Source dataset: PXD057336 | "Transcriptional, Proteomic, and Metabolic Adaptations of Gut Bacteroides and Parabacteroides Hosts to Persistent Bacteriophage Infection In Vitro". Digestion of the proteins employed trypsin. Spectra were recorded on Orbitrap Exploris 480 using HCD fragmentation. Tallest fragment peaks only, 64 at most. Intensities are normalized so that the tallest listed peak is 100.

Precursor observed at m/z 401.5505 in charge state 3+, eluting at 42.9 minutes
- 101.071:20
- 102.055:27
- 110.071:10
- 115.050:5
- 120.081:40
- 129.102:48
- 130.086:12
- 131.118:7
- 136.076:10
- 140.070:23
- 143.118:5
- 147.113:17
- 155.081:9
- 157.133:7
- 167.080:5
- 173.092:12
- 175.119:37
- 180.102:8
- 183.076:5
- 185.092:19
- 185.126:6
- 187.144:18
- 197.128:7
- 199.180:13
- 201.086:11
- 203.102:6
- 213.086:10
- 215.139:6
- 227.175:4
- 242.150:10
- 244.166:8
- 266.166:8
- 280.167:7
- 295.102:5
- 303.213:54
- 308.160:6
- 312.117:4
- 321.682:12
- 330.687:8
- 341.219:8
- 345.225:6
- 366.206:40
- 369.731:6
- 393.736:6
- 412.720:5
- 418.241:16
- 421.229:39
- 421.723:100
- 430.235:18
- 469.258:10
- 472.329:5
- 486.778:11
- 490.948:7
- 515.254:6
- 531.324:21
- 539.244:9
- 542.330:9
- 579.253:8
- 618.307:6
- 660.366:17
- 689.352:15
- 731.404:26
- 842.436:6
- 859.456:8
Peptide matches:
1. ETIQAELDKR [confident, 99%]
Monoisotopic mass: 1201.6303 Da
Source protein: UDP-glucose 6-dehydrogenase (DWZ32_11705, A0AB37MAX1)
Residues: 132-141
Measured neutral mass: 1201.630 Da
Peaks accounted for: 175.119 -> y1 | 303.213 -> y2 | 418.241 -> y3 | 531.324 -> y4 | 266.166 -> y4²⁺ | 660.366 -> y5 | 330.687 -> y5²⁺ | 731.404 -> y6 | 366.206 -> y6²⁺ | 859.456 -> y7 | 430.235 -> y7²⁺ | 486.778 -> y8²⁺ | 321.682 -> y5-H2O²⁺ | 842.436 -> y7-NH3 | 421.229 -> y7-H2O²⁺ | 421.723 -> y7-NH3²⁺ | 213.086 -> b2-H2O | 102.055 -> a1 | 203.102 -> a2 | 173.092 -> internal-AE-CO | 183.076 -> internal-AE-H2O | 187.144 -> internal-TI-CO | 197.128 -> internal-TI-H2O | 201.086 -> internal-AE | 215.139 -> internal-TI | 242.150 -> internal-IQ | 101.071 -> imm. Q